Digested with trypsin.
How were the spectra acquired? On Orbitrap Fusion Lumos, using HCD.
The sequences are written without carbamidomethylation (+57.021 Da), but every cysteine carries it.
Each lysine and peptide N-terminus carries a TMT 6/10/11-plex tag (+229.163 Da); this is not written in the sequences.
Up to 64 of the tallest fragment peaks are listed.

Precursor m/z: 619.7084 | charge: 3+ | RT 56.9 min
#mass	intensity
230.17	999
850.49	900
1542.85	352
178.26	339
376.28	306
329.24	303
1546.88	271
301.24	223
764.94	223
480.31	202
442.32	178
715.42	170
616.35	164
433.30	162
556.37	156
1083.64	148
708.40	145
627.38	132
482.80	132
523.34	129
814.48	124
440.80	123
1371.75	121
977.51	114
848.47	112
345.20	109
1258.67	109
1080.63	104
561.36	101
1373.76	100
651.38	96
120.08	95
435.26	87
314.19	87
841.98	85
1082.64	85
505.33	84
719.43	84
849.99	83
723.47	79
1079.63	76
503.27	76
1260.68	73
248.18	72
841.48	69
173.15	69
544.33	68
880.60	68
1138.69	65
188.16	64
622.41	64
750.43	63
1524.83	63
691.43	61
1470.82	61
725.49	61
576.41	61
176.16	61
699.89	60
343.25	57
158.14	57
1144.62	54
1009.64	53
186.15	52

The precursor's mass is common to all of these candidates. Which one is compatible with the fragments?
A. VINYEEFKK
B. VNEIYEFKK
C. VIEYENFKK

Pick A, VINYEEFKK.

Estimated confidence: 98%
Ion assignments: intact tag at 230.17, y1 at 376.28, b1 at 329.24, a1 at 301.24, y8 2+ at 764.94, b2 at 442.32, b3 at 556.37, y7 2+ at 708.40, y3 2+ at 440.80, b6 at 977.51, b5 at 848.47, y6 2+ at 651.38, Imm-F at 120.08, y4 2+ at 505.33, b4 at 719.43, y3 at 880.60, y5 at 1138.69, a4 at 691.43, y7-NH3 2+ at 699.89, y4 at 1009.64